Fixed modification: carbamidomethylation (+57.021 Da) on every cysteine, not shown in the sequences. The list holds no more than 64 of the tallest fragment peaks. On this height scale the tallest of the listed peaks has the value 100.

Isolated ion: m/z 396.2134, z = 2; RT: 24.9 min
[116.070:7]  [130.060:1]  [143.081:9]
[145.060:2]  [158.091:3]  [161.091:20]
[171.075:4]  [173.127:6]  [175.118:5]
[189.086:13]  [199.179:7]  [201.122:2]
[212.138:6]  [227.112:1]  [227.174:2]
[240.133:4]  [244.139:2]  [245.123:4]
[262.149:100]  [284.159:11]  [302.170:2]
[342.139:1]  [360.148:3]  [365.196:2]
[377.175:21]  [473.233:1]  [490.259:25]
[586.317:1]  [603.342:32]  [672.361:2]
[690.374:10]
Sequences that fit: {"TSLIDSR": "99%"}
Mods: none
Chemical formula: C32H58N10O13
Calculated monoisotopic mass: 790.4185 Da
Backbone bonds with an ion: 6 of 6
Assigned peaks: 175.118 = y1 | 262.149 = y2 | 377.175 = y3 | 490.259 = y4 | 603.342 = y5 | 690.374 = y6 | 189.086 = b2 | 302.170 = b3 | 158.091 = y1-NH3 | 244.139 = y2-H2O | 245.123 = y2-NH3 | 360.148 = y3-NH3 | 473.233 = y4-NH3 | 586.317 = y5-NH3 | 672.361 = y6-H2O | 171.075 = b2-H2O | 284.159 = b3-H2O | 161.091 = a2 | 173.127 = internal SL-CO | 199.179 = internal LI-CO | 201.122 = internal SL | 227.174 = internal LI

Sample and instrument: The origin of the sample is Homo sapiens. The peptides come from proteins digested with trypsin. Fragmentation = HCD.